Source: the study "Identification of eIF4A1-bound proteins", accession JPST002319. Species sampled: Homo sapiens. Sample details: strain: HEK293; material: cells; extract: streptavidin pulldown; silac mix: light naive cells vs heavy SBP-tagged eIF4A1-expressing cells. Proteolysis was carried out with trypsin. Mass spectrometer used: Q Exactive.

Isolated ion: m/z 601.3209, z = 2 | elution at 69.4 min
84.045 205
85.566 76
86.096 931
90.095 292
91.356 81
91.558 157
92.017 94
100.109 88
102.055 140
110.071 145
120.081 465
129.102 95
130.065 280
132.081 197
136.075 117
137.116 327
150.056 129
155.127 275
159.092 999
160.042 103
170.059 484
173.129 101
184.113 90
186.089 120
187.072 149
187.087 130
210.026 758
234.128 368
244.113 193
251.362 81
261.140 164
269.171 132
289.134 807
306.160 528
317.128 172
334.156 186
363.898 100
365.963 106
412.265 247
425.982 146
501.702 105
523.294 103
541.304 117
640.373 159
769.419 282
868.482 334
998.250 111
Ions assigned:
155.127,y1 +K(+8)
412.265,y4 +GTV
541.304,y5 +E
640.373,y6 +V
769.419,y7 +E
868.482,y8 +V
334.156,b2 +WF
137.116,y1-H2O
523.294,y5-H2O
306.160,a2
84.045,imm(E-H2O)
102.055,imm(E)
120.081,imm(F)
159.092,imm(W)
Best candidate: WFVEVEGTVK(+8) (confidence 99%)
Modified residues: a heavy SILAC label on K10; Precursor mass error: +0.2 ppm; Matched intensity: 38%; Backbone bonds with an ion: 6 of 9; Source protein: Acetyl-CoA carboxylase 1 (ACACA, Q13085); Protein positions: 2251-2260; Protein's organism: Homo sapiens; Measured neutral mass: 1200.627 Da